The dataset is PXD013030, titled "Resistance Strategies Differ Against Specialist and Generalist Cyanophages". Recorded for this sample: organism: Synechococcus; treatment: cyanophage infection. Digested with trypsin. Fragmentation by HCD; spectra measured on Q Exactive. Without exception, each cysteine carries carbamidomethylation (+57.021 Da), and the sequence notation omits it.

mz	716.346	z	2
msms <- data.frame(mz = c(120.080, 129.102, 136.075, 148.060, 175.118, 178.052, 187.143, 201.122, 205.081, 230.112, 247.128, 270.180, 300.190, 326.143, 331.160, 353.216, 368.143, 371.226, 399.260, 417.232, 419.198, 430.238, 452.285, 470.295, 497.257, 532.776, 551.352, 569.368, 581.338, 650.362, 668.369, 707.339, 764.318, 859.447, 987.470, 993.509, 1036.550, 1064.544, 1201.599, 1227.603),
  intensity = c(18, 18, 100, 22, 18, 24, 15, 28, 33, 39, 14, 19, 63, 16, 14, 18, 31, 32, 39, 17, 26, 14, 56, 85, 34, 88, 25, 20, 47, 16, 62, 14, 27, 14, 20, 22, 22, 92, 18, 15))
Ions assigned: 148.060: y1 | 205.081: y2 | 368.143: y3 | 764.318: y8 | 581.338: b5 | 668.369: b6 | 993.509: b10 | 497.257: b10 2+ | 1064.544: b11 | 532.776: b11 2+ | 1227.603: b12 | 650.362: b6-H2O | 1036.550: a11 | 707.339: precursor-H2O 2+ | 201.122: int. IS | 300.190: int. VIS | 326.143: int. PGGN | 136.075: immonium Y
Putative peptide: RPDVISPGGNAYGE (0.90)
Modifications: none
Chemical formula: C61H94N18O22
Monoisotopic mass: 1430.6790 Da
Intensity explained: 56%
Peptide ends: one end was not made by the enzyme
Residues whose order the peaks leave open: R1-I5, P7-N10